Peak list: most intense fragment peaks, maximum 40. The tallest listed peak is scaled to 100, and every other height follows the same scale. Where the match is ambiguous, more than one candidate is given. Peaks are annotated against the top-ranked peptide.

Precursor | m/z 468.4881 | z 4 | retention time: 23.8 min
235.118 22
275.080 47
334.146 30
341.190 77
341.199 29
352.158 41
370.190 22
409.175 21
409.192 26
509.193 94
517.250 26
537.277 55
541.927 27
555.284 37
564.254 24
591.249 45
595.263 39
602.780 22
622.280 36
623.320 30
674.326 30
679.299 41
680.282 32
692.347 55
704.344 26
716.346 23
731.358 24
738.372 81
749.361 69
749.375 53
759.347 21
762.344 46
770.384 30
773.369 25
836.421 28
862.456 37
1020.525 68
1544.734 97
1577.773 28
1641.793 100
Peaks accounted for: 341.190 [y3] | 509.193 [internal PHC[+57.0215]N] | 537.277 [y5-H2O] | 555.284 [y5] | 622.280 [internal PHC[+57.0215]NI] | 674.326 [y6-H2O] | 679.299 [internal PHC[+57.0215]NIG] | 692.347 [y6] | 704.344 [y13^2] | 731.358 [y7-H2O] | 749.375 [y7] | 862.456 [y8] | 1020.525 [y10] | 1544.734 [y14] | 1641.793 [y15]
Rank 1: TKPHC[+57.0215]NIGTIGHVDHGK
Reliability: 99%
Modifications: carbamidomethylation on C5 | Mass error: -1.9 ppm | Cleavages seen: 9 of 16 | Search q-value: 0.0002 | Organism: Caulobacter vibrioides

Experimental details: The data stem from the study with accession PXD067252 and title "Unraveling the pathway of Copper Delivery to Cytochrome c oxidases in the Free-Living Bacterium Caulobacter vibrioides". The sample was prepared from Caulobacter vibrioides NA1000. Conditions of this sample: strain: NA1000; material: whole cells. Protein cleavage by trypsin. Spectra from timsTOF Pro.